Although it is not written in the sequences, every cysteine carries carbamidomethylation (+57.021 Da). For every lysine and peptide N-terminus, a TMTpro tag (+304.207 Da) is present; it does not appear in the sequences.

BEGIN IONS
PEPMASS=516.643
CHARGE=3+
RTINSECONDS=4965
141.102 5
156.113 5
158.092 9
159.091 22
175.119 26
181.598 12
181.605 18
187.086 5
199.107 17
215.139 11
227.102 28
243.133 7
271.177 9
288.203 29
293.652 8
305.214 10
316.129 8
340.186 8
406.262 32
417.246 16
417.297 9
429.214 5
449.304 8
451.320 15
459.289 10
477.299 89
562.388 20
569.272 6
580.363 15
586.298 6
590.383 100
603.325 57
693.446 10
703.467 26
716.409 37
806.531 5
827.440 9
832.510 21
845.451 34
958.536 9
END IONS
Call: TALLELWELR
Reliability: 99%
Other contenders: none
Formula: C66[13C]7H119N15[15N]2O19; Share of listed intensity explained: 80%; Backbone bonds with an ion: 9 of 9; Measured neutral mass: 1546.907 Da; Residues whose order the peaks leave open: none
Annotation: b3 590.383 | b2 477.299 | y4 603.325 | y5 716.409 | y6 845.451 | b1 406.262 | y2 288.203 | y1 175.119 | b4 703.467 | imm. W 159.091 | b5 832.510 | a3 562.388 | y3 417.246 | internal LE-CO 215.139 | whole tag 305.214 | b2-H2O 459.289 | y7 958.536 | y2-NH3 271.177 | y1-NH3 158.092 | y6-H2O 827.440 | y4-NH3²⁺ 293.652 | internal WE 316.129 | a2 449.304 | internal LE 243.133 | y4-NH3 586.298 | internal ELW 429.214

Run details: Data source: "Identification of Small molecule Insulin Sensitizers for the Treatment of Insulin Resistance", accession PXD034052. Material from Mus musculus was analysed. Peptides were generated by digestion with trypsin. MS2 spectra: HCD, acquired on Orbitrap Eclipse.